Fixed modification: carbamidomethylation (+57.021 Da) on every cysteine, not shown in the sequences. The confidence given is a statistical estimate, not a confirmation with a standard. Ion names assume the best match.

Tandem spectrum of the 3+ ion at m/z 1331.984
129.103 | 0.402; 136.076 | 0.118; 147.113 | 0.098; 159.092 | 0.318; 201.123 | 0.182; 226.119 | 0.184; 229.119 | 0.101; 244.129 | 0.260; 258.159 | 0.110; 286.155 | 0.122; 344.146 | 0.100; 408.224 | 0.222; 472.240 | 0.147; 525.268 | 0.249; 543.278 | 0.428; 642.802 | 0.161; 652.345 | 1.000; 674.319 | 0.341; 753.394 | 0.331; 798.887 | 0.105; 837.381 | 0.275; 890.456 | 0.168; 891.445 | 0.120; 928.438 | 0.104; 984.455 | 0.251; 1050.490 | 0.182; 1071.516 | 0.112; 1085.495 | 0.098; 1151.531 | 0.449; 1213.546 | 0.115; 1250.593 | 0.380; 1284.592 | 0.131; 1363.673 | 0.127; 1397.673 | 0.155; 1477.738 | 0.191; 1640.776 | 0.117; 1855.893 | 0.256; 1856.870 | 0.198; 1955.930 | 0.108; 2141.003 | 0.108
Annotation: 147.113: y1 +K | 408.224: y4 +GGF | 652.345: y6 +PF | 753.394: y7 +T | 890.456: y8 +H | 1050.490: y9 +C | 1151.531: y10 +T | 1250.593: y11 +V | 1363.673: y12 +I | 1477.738: y13 +N | 1640.776: y14 +Y | 1855.893: y16 +NT | 928.438: y16(2+) | 2141.003: y18 +WV | 229.119: b2 +DL | 344.146: b3 +D | 472.240: b4 +K | 543.278: b5 +A | 674.319: b6 +M | 837.381: b7 +Y | 984.455: b8 +F | 1085.495: b9 +T | 1213.546: b10 +Q | 1284.592: b11 +A | 642.802: b11(2+) | 1397.673: b12 +L | 798.887: b14(2+) +QA | 129.103: y1-18 | 525.268: b5-18 | 201.123: a2 | 244.129: int(DK) | 258.159: int(VW-28) | 286.155: int(VW) | 136.076: imm. Y | 159.092: imm. W
Best hit: DLDKAMYFTQALQAGTVWVNTYNIVTCHTPFGGFK
Est. probability: 99%
Chemical formula: C183H269N45O52S2 | Calculated mass: 3992.9230 Da | Explained intensity: 92% | Bond coverage: 25 of 34 | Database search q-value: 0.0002 | Protein: Aldehyde dehydrogenase X, mitochondrial (ALDH1B1, P30837) | Position in protein: 452-486 | Taxon: Homo sapiens | Neutral mass: 3992.930 Da | Residues the ladder does not order: D1-L2, Q13-A14, G15-V17, W18-V19, N20-T21, P30-F31, G32-F34

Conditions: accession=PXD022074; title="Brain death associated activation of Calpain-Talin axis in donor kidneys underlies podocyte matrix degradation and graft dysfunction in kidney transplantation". The sample analysed here came from Homo sapiens. Sample details: run type: fraction series; material: kidney cortex biopsy, pooled; fraction: gel slice 13. The peptides result from digestion with trypsin. Recorded on Q Exactive HF.